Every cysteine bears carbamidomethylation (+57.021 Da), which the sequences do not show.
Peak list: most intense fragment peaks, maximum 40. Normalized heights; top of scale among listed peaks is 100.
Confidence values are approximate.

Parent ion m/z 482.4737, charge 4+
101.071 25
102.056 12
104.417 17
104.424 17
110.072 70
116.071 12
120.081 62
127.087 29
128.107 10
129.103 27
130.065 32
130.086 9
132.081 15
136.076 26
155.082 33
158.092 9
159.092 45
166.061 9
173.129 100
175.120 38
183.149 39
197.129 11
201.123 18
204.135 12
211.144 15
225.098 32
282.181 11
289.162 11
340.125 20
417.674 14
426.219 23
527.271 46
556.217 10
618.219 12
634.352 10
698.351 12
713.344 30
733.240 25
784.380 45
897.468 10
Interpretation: TVSHDYDDPLAWTHNR - 0.99
Mods: none; Share of listed intensity explained: 59%; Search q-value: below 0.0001; Residues the ladder does not order: T1-V2, S3-P9
Ions assigned:
110.072 → imm(H)
136.076 → imm(Y)
158.092 → y1-NH3
159.092 → imm(W)
173.129 → a2
175.120 → y1
183.149 → int PL-CO
201.123 → b2
211.144 → int PL
225.098 → int SH
282.181 → int PLA
289.162 → y2
340.125 → int SHD
426.219 → y3
527.271 → y4
713.344 → y5
784.380 → y6
897.468 → y7

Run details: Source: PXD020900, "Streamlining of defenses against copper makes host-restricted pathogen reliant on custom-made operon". The biological source of the sample is Bordetella bronchiseptica. Conditions of this sample: material: cells; medium: Stainer-Scholte medium. The protease used was trypsin. Spectra from Q Exactive.